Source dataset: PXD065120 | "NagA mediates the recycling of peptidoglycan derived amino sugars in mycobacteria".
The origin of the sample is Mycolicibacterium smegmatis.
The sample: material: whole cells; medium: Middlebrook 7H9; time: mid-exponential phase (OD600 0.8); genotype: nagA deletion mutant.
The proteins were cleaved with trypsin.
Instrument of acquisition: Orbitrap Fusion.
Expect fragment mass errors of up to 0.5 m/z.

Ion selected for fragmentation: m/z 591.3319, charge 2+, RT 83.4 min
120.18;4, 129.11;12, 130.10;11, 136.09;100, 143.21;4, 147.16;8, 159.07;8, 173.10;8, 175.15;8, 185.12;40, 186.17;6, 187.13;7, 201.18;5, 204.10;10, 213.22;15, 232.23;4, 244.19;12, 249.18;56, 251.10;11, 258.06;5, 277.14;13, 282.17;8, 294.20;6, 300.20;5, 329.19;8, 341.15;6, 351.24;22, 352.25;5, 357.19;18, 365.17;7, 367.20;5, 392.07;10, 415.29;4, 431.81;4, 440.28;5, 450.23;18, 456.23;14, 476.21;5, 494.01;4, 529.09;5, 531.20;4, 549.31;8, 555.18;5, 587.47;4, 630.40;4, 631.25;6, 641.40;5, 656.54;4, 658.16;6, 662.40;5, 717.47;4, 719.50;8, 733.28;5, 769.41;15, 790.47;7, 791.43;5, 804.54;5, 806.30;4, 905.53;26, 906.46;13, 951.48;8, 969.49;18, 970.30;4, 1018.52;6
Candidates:
1. YLDAGLVVFGK (confidence 99%)
Elemental formula: C57H88N12O15; Precursor error: +0.0 ppm; Share of listed intensity explained: 35%; Bond coverage: 9 of 10; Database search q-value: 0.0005; Protein: amidase (MSMEG_3505, A0QY21); Protein positions: 118-128
Matched peaks: 147.16 [y1+], 204.10 [y2+], 351.24 [y3+], 450.23 [y4+], 549.31 [y5+], 662.40 [y6+], 719.50 [y7+], 790.47 [y8+], 905.53 [y9+], 277.14 [b2+], 392.07 [b3+], 129.11 [y1-H2O+], 187.13 [y2-NH3+], 249.18 [a2+], 120.18 [immonium F], 352.25 [y3+ iso1], 791.43 [y8+ iso1], 906.46 [y9+ iso1]